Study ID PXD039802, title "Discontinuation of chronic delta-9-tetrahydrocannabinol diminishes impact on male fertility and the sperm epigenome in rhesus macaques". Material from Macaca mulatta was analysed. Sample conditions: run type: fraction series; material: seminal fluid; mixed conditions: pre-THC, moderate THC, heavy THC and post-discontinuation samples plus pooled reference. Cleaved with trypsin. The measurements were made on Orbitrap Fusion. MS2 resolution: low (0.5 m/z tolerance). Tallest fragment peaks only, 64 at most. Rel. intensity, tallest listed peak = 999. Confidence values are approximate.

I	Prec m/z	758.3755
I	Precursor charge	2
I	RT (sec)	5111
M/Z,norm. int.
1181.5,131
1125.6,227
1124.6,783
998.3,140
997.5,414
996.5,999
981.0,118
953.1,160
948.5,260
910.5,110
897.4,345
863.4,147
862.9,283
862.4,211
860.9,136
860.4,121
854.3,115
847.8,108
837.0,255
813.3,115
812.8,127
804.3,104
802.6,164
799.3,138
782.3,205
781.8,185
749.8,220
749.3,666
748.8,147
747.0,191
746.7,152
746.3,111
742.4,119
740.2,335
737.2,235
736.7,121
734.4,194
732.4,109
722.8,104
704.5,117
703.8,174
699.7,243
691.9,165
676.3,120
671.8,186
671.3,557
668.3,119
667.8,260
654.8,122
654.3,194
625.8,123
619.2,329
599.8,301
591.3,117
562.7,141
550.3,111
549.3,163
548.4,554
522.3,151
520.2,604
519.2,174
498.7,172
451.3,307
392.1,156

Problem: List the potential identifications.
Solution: [+304.2071]-DVSQYVQGC[+57.0215]GV (confidence 99%)

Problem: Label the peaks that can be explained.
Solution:
392.1: y4
519.2: b2
520.2: y5
619.2: y6
734.4: b4
749.3: parent-18^2
782.3: y7
897.4: b5
910.5: y8
996.5: b6
1124.6: b7
1125.6: b7+i
1181.5: b8

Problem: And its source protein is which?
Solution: Lysozyme C (LYZ, P30201), residues 138 to 148.

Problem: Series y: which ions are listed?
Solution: y4, y5, y6, y7 and y8.

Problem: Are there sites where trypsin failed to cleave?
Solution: The peptide contains none.

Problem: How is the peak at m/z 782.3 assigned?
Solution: m/z 782.3 corresponds to y7, i.e. the last 7 residues (YVQGCGV), charge 1+.